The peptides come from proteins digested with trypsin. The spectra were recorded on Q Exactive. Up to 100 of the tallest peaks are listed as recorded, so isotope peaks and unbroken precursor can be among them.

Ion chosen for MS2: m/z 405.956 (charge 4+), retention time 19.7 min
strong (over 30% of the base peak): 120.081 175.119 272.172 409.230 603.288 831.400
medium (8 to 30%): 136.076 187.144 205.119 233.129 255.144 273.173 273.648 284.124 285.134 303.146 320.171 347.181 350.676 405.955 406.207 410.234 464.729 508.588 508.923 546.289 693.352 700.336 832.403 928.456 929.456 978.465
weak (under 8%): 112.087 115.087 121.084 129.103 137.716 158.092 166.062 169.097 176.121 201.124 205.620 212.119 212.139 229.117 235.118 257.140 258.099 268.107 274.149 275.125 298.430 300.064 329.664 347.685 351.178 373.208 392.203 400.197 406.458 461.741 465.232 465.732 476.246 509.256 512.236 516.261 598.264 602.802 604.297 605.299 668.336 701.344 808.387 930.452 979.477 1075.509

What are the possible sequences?
PYRPADIDFHHPR
Probability: 99%

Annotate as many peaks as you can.
Imm-R-NH3 (112.087) | Imm-F (120.081) | Imm-F isotope (121.084) | Imm-Y (136.076) | y1-NH3 (158.092) | int PA (169.097) | y1 (175.119) | y1 isotope (176.121) | int DI-CO (201.124) | y3^2 (205.119) | y3^2 isotope (205.620) | int DI (229.117) | a2 (233.129) | int HP (235.118) | y2-NH3 (255.144) | int FH-CO (257.140) | y2 (272.172) | y2 isotope (273.173) | y4^2 (273.648) | y4^2 isotope (274.149) | int HH (275.125) | int PAD (284.124) | int FH (285.134) | int YR (320.171) | y5^2 (347.181) | y5^2 isotope (347.685) | b6^2 (350.676) | b6^2 isotope (351.178) | y3-NH3 (392.203) | b3-NH3 (400.197) | precursor^4 (405.955) | precursor^4 isotope (406.207) | precursor^4 2nd isotope (406.458) | y3 (409.230) | y3 isotope (410.234) | b8^2 (464.729) | b8^2 isotope (465.232) | b8^2 2nd isotope (465.732) | y12^3 (508.588) | y12^3 isotope (508.923) | y12^3 2nd isotope (509.256) | int PADID (512.236) | y4 (546.289) | y10^2 (602.802) | y5 (693.352) | b6 (700.336) | b6 isotope (701.344) | y6 (808.387) | b8 (928.456) | b8 isotope (929.456) | b8 2nd isotope (930.452) | b9 (1075.509)

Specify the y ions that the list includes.
y1, y2, y3, y4, y5, y6, y10 and y12.

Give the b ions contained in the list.
b6, b8 and b9.

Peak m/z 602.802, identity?
The m/z 602.802 peak is y10^2, meaning the last 10 residues (PADIDFHHPR), charge 2+.